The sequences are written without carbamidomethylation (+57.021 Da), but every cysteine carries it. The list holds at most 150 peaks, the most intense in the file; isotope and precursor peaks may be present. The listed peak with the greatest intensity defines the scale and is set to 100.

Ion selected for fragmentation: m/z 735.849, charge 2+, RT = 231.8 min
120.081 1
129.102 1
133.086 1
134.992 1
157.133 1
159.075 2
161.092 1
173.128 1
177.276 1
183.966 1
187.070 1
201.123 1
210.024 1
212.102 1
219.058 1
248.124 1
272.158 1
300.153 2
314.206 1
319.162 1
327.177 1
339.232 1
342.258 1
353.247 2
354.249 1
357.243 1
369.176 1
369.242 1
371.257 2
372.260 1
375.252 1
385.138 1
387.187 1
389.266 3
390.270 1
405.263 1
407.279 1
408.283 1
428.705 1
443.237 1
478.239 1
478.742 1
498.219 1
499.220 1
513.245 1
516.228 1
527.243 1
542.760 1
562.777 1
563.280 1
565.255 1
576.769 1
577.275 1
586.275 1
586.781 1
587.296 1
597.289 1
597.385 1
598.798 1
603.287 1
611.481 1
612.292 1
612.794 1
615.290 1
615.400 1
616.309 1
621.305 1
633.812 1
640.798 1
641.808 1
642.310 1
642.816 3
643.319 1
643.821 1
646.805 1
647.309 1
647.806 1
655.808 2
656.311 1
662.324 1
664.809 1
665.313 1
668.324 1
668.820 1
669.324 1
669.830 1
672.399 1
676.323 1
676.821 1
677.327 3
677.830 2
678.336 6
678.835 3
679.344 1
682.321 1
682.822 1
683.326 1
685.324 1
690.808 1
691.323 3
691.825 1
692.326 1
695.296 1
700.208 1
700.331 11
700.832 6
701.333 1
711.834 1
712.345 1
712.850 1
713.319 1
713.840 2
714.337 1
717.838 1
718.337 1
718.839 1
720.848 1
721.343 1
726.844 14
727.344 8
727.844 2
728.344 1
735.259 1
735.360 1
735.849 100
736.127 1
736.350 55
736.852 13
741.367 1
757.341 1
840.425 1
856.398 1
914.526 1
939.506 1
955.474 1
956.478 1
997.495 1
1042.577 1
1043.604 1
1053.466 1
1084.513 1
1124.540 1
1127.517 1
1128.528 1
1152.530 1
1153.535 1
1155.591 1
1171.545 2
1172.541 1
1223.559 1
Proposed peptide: no reliable match
Measured neutral mass: 1469.683 Da

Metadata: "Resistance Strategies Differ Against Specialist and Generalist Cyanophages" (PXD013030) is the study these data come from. Sample details: organism: Synechococcus; treatment: cyanophage infection. The peptides result from digestion with trypsin. The spectra come from Q Exactive, and fragmentation was by HCD.